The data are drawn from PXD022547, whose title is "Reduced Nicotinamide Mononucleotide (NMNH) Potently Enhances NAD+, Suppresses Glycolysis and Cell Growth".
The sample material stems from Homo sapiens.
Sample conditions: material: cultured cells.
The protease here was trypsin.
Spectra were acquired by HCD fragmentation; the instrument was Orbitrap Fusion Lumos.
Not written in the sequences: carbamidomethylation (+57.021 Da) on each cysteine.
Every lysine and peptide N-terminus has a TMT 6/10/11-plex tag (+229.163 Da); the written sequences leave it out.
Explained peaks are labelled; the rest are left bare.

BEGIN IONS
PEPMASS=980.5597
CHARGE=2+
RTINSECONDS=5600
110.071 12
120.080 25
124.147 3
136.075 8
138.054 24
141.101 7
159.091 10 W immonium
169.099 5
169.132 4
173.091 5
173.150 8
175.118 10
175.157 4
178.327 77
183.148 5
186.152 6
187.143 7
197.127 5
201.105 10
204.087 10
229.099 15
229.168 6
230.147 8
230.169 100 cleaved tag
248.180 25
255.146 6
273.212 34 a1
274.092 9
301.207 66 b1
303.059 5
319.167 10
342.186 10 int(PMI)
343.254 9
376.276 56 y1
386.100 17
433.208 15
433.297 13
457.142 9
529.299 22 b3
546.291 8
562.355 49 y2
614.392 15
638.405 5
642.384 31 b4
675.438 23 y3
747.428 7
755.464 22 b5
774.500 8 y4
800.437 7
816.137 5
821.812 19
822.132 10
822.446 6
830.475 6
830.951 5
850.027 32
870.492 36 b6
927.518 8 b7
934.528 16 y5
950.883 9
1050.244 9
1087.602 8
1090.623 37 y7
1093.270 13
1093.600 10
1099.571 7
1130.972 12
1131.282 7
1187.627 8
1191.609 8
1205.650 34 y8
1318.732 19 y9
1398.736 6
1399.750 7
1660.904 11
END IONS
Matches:
* APMILN[+0.9840]GVCVIWK - 99%
Chemical formula: C85[13C]8H152N18[15N]2O21S2 | Calculated mass: 1959.1091 Da | Precursor mass error: -2.2 ppm | Matched intensity: 48% | Cleavages seen: 11 of 12 | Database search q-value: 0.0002 | Protein: Core-binding factor subunit beta (CBFB, Q13951) | Position in protein: 99-111 | Protein's organism: Homo sapiens | Measured neutral mass: 1959.105 Da